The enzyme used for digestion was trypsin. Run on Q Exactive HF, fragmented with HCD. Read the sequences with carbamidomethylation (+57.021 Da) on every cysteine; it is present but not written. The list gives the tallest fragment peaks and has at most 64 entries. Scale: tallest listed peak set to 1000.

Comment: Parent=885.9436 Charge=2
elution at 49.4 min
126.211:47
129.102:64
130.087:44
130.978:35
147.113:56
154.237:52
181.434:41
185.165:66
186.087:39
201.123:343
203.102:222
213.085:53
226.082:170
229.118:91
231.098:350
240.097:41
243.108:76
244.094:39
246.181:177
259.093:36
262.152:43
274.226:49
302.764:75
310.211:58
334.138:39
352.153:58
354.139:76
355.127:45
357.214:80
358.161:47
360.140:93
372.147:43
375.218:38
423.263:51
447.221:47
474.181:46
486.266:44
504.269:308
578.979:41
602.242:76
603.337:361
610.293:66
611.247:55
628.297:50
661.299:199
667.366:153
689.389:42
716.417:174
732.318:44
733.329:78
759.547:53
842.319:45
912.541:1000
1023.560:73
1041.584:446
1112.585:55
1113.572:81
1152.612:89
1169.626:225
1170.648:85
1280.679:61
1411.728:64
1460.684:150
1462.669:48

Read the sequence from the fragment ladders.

Neutral mass 1769.873 Da (precursor m/z 885.9436, 2+).

y ions in order from the C-terminus, measured from water plus a proton (19.018):
y1 147.113: +128.095 = K
y2 246.181: +99.068 = V
y3 375.218: +129.037 = E
y4 504.269: +129.051 = E
y5 603.337: +99.068 = V
y6 716.417: +113.080 = L/I
y8 912.541: +196.124 = maybe P + V; order not shown
y9 1041.584: +129.043 = E
y10 1169.626: +128.042 = Q
y12 1411.728: +242.102 = maybe N + Q; order not shown
Step from the final y ion to the whole peptide (MH+): 359.15 = a gap (residues unknown)

From a start of one proton (1.007), the b ions read from the N-terminal end:
b2 231.098: +230.091 = maybe E + T, or M + V; order not shown
b3 360.140: +129.042 = E
b4 474.181: +114.041 = N
b5 602.242: +128.061 = Q

Together the steps give (230.091 Da)ENQQE(196.124 Da)LVEEVK, with each open stretch written as its mass. Mass does not tell L from I, so L stands for either.

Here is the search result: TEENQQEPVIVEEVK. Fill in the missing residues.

230.091: TE, 230.090 by calculation
196.124: PV, 196.121 by calculation
The peptide's calculated mass is 1769.868 Da.

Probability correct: 99%
What each peak is:
- y1-H2O, 129.10
- y1-NH3, 130.09
- y1, 147.11
- internal VE-CO, 201.12
- a2, 203.10
- b2-H2O, 213.09
- internal EN-H2O, 226.08
- internal VE, 229.12
- b2, 231.10
- internal NQ, 243.11
- internal EN, 244.09
- y2, 246.18
- internal EE, 259.09
- internal PVI, 310.21
- y3-H2O, 357.21
- internal VEE, 358.16
- b3, 360.14
- y3, 375.22
- b4, 474.18
- y4, 504.27
- b5, 602.24
- y5, 603.34
- internal PVIVEE, 667.37
- y6, 716.42
- b7-NH3, 842.32
- y8, 912.54
- y9-H2O, 1023.56
- y9, 1041.58
- y10-NH3, 1152.61
- y10, 1169.63
- y11-NH3, 1280.68
- y12, 1411.73